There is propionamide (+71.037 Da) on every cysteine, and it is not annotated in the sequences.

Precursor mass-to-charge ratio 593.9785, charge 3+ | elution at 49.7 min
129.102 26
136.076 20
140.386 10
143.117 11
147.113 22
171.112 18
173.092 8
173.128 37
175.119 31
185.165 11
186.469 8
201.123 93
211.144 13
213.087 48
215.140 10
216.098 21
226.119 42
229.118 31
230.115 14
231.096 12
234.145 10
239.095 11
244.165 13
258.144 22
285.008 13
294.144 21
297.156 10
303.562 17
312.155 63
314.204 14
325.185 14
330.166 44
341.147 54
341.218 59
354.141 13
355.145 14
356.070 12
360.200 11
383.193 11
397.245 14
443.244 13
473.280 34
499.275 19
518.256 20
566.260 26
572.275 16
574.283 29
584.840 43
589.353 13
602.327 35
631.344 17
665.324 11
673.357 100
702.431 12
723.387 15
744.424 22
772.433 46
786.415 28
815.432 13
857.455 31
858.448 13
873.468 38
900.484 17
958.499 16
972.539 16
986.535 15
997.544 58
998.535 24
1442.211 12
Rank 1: ETVIPDQPQVAEANLR (very strong, 99%)
Elemental formula: C76H126N22O27
Precursor mass error: -1.5 ppm
Backbone bonds with an ion: 10 of 15
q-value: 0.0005
Taxon: Bos taurus
Residues the ladder does not order: E1-T2, P5-Q7, A13-L15
Peak assignments:
175.119 → y(1)
213.087 → b(2)-H2O
231.096 → b(2)
312.155 → b(3)-H2O
325.185 → internal-PQV
330.166 → b(3)
341.147 → internal-PDQ
443.244 → b(4)
473.280 → y(4)
499.275 → y(9)++
566.260 → internal-PDQPQ
602.327 → y(5)
665.324 → internal-PDQPQV
673.357 → y(6)
772.433 → y(7)
900.484 → y(8)
997.544 → y(9)
Probable second peptide in the scan: DLTALSNMPPK (2+, m/z 593.81): y(1) 147.113, b(2) 229.118, y(2) 244.165, y(3) 341.218, y(7) 786.415, y(8) 857.455, y(9) 958.499

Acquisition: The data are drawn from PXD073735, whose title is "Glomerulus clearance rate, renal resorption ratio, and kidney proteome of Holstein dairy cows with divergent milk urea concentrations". Material from Bos taurus was analysed. Experimental condition: strain: German Holstein; material: kidney cortex and medulla; medium: total mixed ration, 15% crude protein. Digestion was done with trypsin. These spectra were measured on Q Exactive HF.